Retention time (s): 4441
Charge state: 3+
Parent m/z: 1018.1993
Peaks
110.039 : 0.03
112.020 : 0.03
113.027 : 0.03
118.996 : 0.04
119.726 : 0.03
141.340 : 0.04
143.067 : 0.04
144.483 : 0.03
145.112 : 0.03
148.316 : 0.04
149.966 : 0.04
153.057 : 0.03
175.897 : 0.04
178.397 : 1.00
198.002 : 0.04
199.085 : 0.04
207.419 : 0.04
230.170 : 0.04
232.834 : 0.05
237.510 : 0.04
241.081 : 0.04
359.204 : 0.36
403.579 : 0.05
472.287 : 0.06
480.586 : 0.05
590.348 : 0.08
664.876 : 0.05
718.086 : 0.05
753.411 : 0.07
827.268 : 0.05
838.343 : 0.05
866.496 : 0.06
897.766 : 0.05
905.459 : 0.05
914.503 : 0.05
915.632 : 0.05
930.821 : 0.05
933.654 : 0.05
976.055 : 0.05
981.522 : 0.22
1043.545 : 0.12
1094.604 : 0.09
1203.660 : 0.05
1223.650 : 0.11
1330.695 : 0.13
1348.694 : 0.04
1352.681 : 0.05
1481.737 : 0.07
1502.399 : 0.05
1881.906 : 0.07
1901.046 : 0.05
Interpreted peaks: 359.204 y3 | 472.287 y4 | 914.503 y9 | 1043.545 y10 | 1330.695 y13 | 590.348 b3 | 753.411 b4 | 866.496 b5 | 981.522 b6 | 1094.604 b7 | 1223.650 b8 | 1352.681 b9 | 1481.737 b10
Candidate peptides:
1) (+304.21)-GVEYLDLEEEQLSSLEGSQGLIPSR	90%
Modified residues: a TMTpro tag on the N-terminus
Formula: C126[13C]7H215N31[15N]2O48
Cleavages seen: 13 of 24

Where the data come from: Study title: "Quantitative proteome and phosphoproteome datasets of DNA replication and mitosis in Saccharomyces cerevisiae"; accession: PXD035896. Taxon: Saccharomyces cerevisiae. Sample details: strain: W303; material: cells; genotype: wild type; medium: YEPD (yeast extract, peptone, glucose); method: TMT isobaric labelling. The protease here was trypsin. The peptide ions were fragmented by HCD.